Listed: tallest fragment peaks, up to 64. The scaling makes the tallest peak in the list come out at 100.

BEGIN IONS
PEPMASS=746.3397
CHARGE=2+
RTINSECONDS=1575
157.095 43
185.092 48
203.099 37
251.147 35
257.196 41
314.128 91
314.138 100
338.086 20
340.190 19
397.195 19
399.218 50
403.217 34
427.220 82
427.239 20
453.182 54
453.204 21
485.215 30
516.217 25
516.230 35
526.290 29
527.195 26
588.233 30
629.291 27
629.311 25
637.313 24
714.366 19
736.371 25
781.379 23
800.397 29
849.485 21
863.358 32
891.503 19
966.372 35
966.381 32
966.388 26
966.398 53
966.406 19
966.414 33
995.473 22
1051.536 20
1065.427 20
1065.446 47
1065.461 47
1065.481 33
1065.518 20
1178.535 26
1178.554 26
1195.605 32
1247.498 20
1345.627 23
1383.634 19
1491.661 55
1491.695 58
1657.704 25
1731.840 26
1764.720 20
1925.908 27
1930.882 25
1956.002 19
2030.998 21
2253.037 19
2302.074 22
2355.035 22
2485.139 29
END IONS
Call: SPELVCSM(+15.99)LHLCSG, firm, 99%
Modifications: oxidation on M8
Calculated monoisotopic mass: 1490.6568 Da
Share of listed intensity explained: 34%
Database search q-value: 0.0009
Protein match: Prosaposin (PSAP, P07602)
Protein positions: 377-390
Stretches of unproven order: S1-P2, S7-M8, H10-G14
Peak labels:
314.138,b3
427.220,b4
1491.661,p
399.218,a4
185.092,b2
1065.446,y10
157.095,a2
516.230,y5
863.358,b8
966.381,y9
485.215,int. SM(+15.99)LH
526.290,b5
629.291,b6
1178.535,y11
629.311,y6
338.086,int. CSM(+15.99)
340.190,int. PEL

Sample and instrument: The sample under study is from Homo sapiens. Conditions of this sample: run type: fraction series; strain: IHW09013; material: HLA-homozygous B lymphoblastoid cells; medium: RPMI with 15% fetal bovine serum and sodium pyruvate; extract: HLA-DQ-bound peptides (SPVL3 antibody affinity eluate); fraction: RP-HPLC fraction 26. Sample preparation did not include digestion with a protease. Mass spectrometer: TripleTOF 5600.